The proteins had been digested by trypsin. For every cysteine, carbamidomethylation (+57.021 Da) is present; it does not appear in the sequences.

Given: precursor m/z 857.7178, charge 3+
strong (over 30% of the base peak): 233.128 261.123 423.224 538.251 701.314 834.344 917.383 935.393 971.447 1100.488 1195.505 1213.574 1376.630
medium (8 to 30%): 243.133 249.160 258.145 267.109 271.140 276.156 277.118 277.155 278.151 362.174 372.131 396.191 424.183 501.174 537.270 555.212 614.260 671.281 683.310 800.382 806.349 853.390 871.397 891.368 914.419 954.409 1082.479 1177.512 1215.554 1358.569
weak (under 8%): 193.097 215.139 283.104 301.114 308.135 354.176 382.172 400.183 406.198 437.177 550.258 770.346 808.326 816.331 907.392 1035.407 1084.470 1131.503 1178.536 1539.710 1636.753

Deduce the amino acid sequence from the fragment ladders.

Precursor m/z = 857.7178, charge = 3+, neutral mass = 2570.132 Da.

The y series is read from the C-terminus and starts from water plus a proton (19.018):
y2 276.156: +257.138 = a gap, perhaps E + K, or R + T
y3 423.224: +147.068 = F
y4 538.251: +115.027 = D
y5 701.314: +163.063 = Y
y6 800.382: +99.068 = V
y7 914.419: +114.037 = N
y8 971.447: +57.028 = G
y9 1100.488: +129.041 = E
y10 1213.574: +113.086 = L/I
y11 1376.630: +163.056 = Y
y12 1539.710: +163.080 = Y
y13 1636.753: +97.043 = P
The last y ion falls 934.39 short of MH+, which corresponds to a gap, left open

b ions, from the N-terminus, starting at a proton (1.007):
b? 372.131: +371.124 = a gap, left open
b? 501.174: +129.043 = E
b? 614.260: +113.086 = L/I
b? 671.281: +57.021 = G
b? 834.344: +163.063 = Y
b? 935.393: +101.049 = T
b? 1195.505: +260.112 = a gap, perhaps L/I + M(+15.99), or P + Y
b? 1358.569: +163.064 = Y

Reading, N- to C-terminus: <371.124>ELGYTPYYLEGNVYDF<257.138> (unresolved stretches are given as masses). L stands for leucine or isoleucine, which have the same mass.

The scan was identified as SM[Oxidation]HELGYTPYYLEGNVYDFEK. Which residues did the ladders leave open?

371.124: SM[Oxidation]H, 371.126 by calculation
257.138: EK, 257.138 by calculation
Peptide mass: 2570.131 Da (calculated).

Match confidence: 0.99
Explained peaks:
y8: 971.447
y9: 1100.488
int. PY-CO: 233.128
y5: 701.314
b8: 935.393
y10: 1213.574
int. PY: 261.123
y4: 538.251
y3: 423.224
b8-H2O: 917.383
b10: 1195.505
y11: 1376.630
b7: 834.344
int. PYY: 424.183
b4: 501.174
b5: 614.260
int. YL-CO: 249.160
y9-H2O: 1082.479
b6: 671.281
y7: 914.419
b11: 1358.569
y6: 800.382
y2: 276.156
y2-H2O: 258.145
int. YL: 277.155
int. EL: 243.133
a7: 806.349
int. GNV: 271.140
int. YTP: 362.174
int. PYYL: 537.270
int. HE: 267.109
b3: 372.131
int. FE: 277.118
b8-CH4SO: 871.397
int. YDFE: 555.212
y12: 1539.710
int. EGN-H2O: 283.104
b4-CH4SO: 437.177
y12++: 770.346
b5-CH4SO: 550.258
b10-CH4SO: 1131.503
int. EGN: 301.114
int. EL-CO: 215.139
b7-H2O: 816.331
b3-CH4SO: 308.135
y13: 1636.753
int. EGNV: 400.183
a8: 907.392
y3-NH3: 406.198